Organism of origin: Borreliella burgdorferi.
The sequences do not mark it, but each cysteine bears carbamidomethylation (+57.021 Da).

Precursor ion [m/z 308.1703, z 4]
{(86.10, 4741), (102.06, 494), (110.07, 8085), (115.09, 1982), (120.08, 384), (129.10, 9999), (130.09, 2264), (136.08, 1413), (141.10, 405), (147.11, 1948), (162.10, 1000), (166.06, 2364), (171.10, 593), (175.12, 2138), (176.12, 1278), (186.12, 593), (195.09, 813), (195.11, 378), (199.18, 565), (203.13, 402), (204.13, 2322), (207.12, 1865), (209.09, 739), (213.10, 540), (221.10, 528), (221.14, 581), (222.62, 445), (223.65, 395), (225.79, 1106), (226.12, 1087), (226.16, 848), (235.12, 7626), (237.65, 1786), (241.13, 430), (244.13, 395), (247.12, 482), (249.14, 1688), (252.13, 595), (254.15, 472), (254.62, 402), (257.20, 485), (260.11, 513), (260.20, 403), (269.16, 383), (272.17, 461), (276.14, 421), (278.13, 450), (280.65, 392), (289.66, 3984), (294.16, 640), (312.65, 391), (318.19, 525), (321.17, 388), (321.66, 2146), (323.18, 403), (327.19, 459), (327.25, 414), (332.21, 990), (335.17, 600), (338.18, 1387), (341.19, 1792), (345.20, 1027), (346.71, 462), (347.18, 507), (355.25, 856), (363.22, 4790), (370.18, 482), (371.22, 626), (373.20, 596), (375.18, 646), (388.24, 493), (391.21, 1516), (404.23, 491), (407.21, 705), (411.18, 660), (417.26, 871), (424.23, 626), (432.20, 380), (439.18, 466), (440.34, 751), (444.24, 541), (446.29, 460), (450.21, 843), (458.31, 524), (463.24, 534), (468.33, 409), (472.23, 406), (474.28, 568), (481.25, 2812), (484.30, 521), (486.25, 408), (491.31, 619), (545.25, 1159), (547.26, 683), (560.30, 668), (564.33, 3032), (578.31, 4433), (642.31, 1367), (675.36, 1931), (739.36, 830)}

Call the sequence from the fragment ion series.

Converting the precursor at m/z 308.1703 (4+) to neutral mass gives 1228.652 Da.

With water plus a proton (19.018) as the starting point, the y ladder from the C-terminus reads:
y1 147.11: +128.09 = K
y2 204.13: +57.02 = G
y3 341.19: +137.06 = H
y5 545.25: +204.06 = a gap that could be G + M(+15.99)
y6 642.31: +97.06 = P
y7 739.36: +97.05 = P
Subtracting the last y ion from MH+: 490.30 = a gap, not read here

b ladder, read from the N-terminal end, beginning with a proton (1.007):
b2 257.20: +256.19 = perhaps K + K
b4 491.31: +234.11 = a gap that could be A + Y, or F + S, or H + P

Result: <gap 256.19><gap 234.11>PP<gap 204.06>HGK, incomplete where a mass is shown.

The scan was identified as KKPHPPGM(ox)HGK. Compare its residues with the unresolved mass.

- KK: calculated 256.190, observed 256.19
- PH: calculated 234.112, observed 234.11
- GM(ox): calculated 204.057, observed 204.06
Peptide mass: 1228.650 Da (calculated).

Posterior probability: 99%
Identified fragments:
110.07: immonium H
129.10: b2++
130.09: y1-NH3+
147.11: y1+
171.10: y3++
186.12: y2-H2O+
204.13: y2+
237.65: b4-NH3++
247.12: y7+++
252.13: int PPG
257.20: b2+
276.14: y10++++
289.66: y6-CH4SO++
321.66: y6++
323.18: y3-H2O+
338.18: y7-CH4SO++
341.19: y3+
363.22: int KPH
370.18: y7++
424.23: y4-CH4SO+
439.18: int PGM(ox)H
474.28: b4-NH3+
481.25: y5-CH4SO+
486.25: int PHPPG
491.31: b4+
545.25: y5+
578.31: y6-CH4SO+
642.31: y6+
675.36: y7-CH4SO+
739.36: y7+